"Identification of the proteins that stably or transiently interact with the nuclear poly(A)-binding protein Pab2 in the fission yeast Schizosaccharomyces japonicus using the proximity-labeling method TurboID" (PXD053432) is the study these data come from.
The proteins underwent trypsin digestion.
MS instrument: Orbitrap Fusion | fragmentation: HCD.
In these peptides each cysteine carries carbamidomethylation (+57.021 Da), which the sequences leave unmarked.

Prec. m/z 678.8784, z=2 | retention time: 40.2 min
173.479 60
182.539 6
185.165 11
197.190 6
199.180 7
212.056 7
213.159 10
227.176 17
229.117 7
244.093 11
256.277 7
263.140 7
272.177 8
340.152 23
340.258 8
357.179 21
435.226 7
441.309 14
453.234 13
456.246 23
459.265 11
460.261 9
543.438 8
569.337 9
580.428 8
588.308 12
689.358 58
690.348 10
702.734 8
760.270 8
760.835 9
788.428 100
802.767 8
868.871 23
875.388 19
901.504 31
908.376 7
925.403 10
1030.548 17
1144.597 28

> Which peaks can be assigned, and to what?
459.27: y_5, 588.31: y_6, 689.36: y_7, 788.43: y_8, 901.50: y_9, 1030.55: y_10, 1144.60: y_11, 213.16: b_2, 456.25: b_4, 569.34: b_5, 185.17: a_2, 244.09: int(NE), 357.18: int(LNE)

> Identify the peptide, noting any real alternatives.
1. VLNEIVTEAAAAR	0.99

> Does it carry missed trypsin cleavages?
No.

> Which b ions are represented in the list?
b2, b4 and b5.